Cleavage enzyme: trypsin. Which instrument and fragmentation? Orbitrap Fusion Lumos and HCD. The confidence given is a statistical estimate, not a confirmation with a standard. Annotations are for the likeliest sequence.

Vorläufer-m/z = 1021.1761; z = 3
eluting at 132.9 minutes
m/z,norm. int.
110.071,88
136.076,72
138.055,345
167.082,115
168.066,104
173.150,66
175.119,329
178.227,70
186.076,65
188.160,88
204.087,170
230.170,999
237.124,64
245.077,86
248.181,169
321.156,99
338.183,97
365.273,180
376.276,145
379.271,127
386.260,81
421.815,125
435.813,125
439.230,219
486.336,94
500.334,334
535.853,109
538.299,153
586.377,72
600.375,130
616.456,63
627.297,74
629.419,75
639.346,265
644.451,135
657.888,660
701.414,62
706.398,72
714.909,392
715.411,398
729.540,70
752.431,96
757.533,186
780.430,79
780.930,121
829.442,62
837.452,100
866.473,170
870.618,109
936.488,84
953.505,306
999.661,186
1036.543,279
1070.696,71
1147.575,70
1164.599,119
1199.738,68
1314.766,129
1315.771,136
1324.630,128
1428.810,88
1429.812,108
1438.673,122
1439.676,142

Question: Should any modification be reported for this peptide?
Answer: The answer is yes: a TMT 6/10/11-plex tag on the N-terminus, a TMT 6/10/11-plex tag on K2, carbamidomethylation on C12 and oxidation on M14.

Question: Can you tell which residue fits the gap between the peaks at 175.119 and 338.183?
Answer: Observed difference: 163.064. Matching residue: tyrosine (Y). Residue mass: 163.063.

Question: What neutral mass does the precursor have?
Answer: 3060.506 Da = 3 × (m/z − 1.00728).

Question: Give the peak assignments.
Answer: y1 at 175.119 | y2 at 338.183 | y3 at 439.230 | y4 at 538.299 | y5 at 639.346 | y6 at 752.431 | y7 at 866.473 | y8 at 953.505 | b2 at 644.451 | b3 at 757.533 | b3^2 at 379.271 | b4 at 870.618 | b4^2 at 435.813 | b5 at 999.661 | b5^2 at 500.334 | b6 at 1070.696 | b6^2 at 535.853 | b7 at 1199.738 | b7^2 at 600.375 | b8 at 1314.766 | b8^2 at 657.888 | b9 at 1428.810 | b9^2 at 714.909 | b10^2 at 780.430 | b11^2 at 837.452 | y2-17 at 321.156 | y8-17 at 936.488 | y9-64 at 1036.543 | y10-64 at 1164.599 | y11-64 at 1324.630 | y12-64 at 1438.673 | b9-17^2 at 706.398 | a2 at 616.456 | a3 at 729.540 | int ED at 245.077 | imm. Y at 136.076 | whole tag at 230.170 | b9^2 iso1 at 715.411 | b10^2 iso1 at 780.930 | b8 iso1 at 1315.771 | b9 iso1 at 1429.812 | y12-64 iso1 at 1439.676

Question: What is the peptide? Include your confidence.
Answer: [+229.1629]-GK[+229.1629]LIEAEDNMNC[+57.0215]QM[+15.9949]SNITVTYR (secure)

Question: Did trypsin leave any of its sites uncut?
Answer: The enzyme failed to cut after K2, giving a count of 1.